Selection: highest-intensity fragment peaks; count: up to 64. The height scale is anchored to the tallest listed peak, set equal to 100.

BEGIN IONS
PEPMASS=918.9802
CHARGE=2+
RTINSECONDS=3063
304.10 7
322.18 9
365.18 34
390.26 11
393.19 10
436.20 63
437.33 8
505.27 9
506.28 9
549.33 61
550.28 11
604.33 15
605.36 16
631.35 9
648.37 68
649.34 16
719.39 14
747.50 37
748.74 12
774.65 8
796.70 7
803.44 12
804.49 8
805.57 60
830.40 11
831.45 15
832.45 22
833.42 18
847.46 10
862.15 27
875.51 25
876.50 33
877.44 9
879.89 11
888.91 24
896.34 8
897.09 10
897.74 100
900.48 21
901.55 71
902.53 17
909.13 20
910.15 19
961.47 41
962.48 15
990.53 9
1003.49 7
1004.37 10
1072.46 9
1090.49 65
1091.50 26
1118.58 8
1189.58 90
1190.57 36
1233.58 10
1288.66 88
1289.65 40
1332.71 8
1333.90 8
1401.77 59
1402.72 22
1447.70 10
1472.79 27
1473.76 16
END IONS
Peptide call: (carb)-AIHAIVVENQDVDTAAK (prob. 0.85) / something else (prob. 0.15)
Mods: carbamylation on the N-terminus
Formula: C78H129N23O28
Theoretical neutral mass: 1835.9377 Da
Precursor error: +4.4 ppm
Intensity explained: 69%
Bonds covered: 13 of 16
Neutral mass: 1835.946 Da
Order not fixed by the main ion series: T14-K17
Peak labels:
365.18  b3
390.26  y4
436.20  b4
437.33  b4 M+1
505.27  y5
549.33  b5
550.28  b5 M+1
604.33  y6
631.35  b6-NH3
648.37  b6
649.34  b6 M+1
719.39  y7
747.50  b7
796.70  y15-H2O(2+)
805.57  y15(2+)
830.40  y8-NH3
847.46  y8
862.15  y16(2+)
876.50  b8
877.44  b8 M+1
961.47  y9
962.48  y9 M+1
990.53  b9
1072.46  y10-H2O
1090.49  y10
1091.50  y10 M+1
1118.58  b10
1189.58  y11
1190.57  y11 M+1
1233.58  b11
1288.66  y12
1289.65  y12 M+1
1332.71  b12
1333.90  b12 M+1
1401.77  y13
1402.72  y13 M+1
1447.70  b13
1472.79  y14
1473.76  y14 M+1

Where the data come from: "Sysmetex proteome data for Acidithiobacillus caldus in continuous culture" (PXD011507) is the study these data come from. The sample was taken from Acidithiobacillus caldus. Acetone-precipitated proteins dissolved in urea/thiourea, reduced with DTT, alkylated with iodoacetamide, digested with LysC then trypsin, desalted on STAGE tips; nano-LC with a 180 min gradient, Orbitrap MS/MS, positive mode, data-dependent acquisition. Sample details: strain: DSM 8584; genome: GCF_000175575.2; setting: axenic continuous culture, 38 °C; medium: Mackintosh basal salt medium with 5 mM potassium tetrathionate, pH 2.0. The peptides come from proteins digested with trypsin. Spectra from LTQ Orbitrap Elite, fragmentation method CID. The fragment scans are low resolution (about ±0.5 m/z).